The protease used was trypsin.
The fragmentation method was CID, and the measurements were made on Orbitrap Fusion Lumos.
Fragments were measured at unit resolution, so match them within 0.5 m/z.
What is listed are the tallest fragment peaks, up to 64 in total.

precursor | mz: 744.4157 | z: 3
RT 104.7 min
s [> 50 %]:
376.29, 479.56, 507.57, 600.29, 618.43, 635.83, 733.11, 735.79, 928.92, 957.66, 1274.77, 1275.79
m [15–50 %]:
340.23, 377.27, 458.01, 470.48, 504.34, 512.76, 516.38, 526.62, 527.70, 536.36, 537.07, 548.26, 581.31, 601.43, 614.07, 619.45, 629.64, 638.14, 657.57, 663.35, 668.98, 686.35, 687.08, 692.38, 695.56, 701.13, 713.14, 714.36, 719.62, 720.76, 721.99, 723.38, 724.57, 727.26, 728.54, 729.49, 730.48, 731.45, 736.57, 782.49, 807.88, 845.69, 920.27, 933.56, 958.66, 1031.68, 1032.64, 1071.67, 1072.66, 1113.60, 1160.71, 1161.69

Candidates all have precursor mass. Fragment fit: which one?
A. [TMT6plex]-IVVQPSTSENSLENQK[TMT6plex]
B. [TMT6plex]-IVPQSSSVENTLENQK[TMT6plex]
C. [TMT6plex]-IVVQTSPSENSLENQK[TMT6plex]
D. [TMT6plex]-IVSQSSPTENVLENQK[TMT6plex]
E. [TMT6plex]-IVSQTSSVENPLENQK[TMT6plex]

[TMT6plex]-IVSQTSSVENPLENQK[TMT6plex] (E).

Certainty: 99%
Peak identities: 376.29 (y1) | 377.27 (y1 13C) | 479.56 (y6^2) | 504.34 (y2) | 507.57 (b8-H2O^2) | 516.38 (b8^2) | 536.36 (y7^2) | 618.43 (y3) | 619.45 (y3 13C) | 638.14 (b10^2) | 657.57 (b4) | 686.35 (b11^2) | 807.88 (b13^2) | 928.92 (b15^2) | 957.66 (y6) | 1031.68 (b8) | 1071.67 (y7) | 1160.71 (b9) | 1274.77 (b10) | 1275.79 (b10 13C)